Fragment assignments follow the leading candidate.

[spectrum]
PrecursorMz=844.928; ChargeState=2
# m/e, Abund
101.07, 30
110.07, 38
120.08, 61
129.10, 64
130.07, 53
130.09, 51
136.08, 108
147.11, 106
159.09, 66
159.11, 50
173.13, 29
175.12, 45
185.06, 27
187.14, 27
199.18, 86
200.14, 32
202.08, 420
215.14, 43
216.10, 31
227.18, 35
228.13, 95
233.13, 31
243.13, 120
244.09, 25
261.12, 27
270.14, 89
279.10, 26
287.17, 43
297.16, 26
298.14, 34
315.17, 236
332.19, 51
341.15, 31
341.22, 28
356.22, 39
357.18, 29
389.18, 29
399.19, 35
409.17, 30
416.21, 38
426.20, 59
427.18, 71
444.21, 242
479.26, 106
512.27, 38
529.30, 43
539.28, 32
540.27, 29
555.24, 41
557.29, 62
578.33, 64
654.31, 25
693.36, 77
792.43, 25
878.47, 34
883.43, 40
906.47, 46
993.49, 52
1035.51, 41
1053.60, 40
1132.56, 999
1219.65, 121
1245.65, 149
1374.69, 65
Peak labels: {"101.07": "imm Q", "120.08": "imm F", "129.10": "y1-H2O", "130.09": "y1-NH3", "147.11": "y1", "185.06": "b2-NH3", "200.14": "int NI-CO", "202.08": "b2", "215.14": "int IE-CO", "216.10": "int EN-CO", "228.13": "int NI", "243.13": "int IE", "244.09": "int EN", "287.17": "a3", "297.16": "b3-H2O", "298.14": "b3-NH3", "315.17": "b3", "332.19": "y3", "341.15": "int PEN", "356.22": "int IEL", "357.18": "int NIE", "416.21": "a4", "426.20": "b4-H2O", "427.18": "b4-NH3", "444.21": "b4", "479.26": "y4", "529.30": "a5", "539.28": "b5-H2O", "540.27": "b5-NH3", "555.24": "int PENVD", "557.29": "b5", "578.33": "y5", "654.31": "int PENVDV", "693.36": "y6", "792.43": "y7", "906.47": "y8", "1035.51": "y9", "1132.56": "y10", "1245.65": "y11", "1374.69": "y12"}
First choice: SNIELPENVDVFGQK
Estimated probability: 99%
Modified residues: none | Calculated monoisotopic mass: 1687.8417 Da | Share of listed intensity explained: 77% | Bond coverage: 12 of 14 | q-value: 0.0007 | Observed mass: 1687.841 Da | Order taken from the database: S1-N2, G13-Q14

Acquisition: Biological source: Nicotiana benthamiana. Digestion enzyme: trypsin. Charge deconvolution was applied to those fragments whose charge was readable.